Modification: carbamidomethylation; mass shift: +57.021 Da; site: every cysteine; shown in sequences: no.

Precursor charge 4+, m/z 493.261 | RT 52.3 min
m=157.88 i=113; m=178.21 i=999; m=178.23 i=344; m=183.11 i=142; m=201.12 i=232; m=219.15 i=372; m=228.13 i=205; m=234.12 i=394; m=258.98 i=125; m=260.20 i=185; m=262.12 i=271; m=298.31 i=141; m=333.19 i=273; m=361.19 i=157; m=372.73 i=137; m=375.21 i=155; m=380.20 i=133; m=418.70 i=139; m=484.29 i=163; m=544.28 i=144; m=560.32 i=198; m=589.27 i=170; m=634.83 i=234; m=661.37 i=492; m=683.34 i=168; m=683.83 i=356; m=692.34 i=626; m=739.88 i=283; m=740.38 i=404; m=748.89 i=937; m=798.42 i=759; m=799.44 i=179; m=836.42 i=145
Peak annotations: 333.19 y3 | 560.32 y6 | 661.37 y7 | 798.42 y8 | 634.83 y11 2+ | 692.34 y12 2+ | 748.89 y13 2+ | 228.13 b2 | 375.21 b3 | 683.34 y12-H2O 2+ | 683.83 y12-NH3 2+ | 739.88 y13-H2O 2+ | 740.38 y13-NH3 2+ | 234.12 internal NF-CO | 262.12 internal NF | 361.19 internal NFV
Possible identities: {"INFVIDNNK[+114.0429]HTGAVSAR": 0.99}
PTMs: a diglycine remnant of ubiquitin on K9
Molecular formula: C84H136N28O27
Theoretical neutral mass: 1969.0130 Da
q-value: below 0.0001
Source protein: Cold shock domain-containing protein E1 (CSDE1, O75534)
Residues: 158-174
Taxon: Homo sapiens
Order not fixed by the main ion series: I1-N2, N7-K9, G12-V14, S15-R17

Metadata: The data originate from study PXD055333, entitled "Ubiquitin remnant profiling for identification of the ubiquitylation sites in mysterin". The sample was obtained from Homo sapiens. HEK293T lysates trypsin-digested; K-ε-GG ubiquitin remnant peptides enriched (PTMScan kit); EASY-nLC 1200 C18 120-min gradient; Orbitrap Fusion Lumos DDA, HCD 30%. Experimental condition: strain: HEK293T; material: cells; extract: K-ε-GG ubiquitin remnant peptide enrichment. Protein digestion was performed with trypsin. For these measurements the instrument was Orbitrap Fusion Lumos and fragmentation was done by HCD.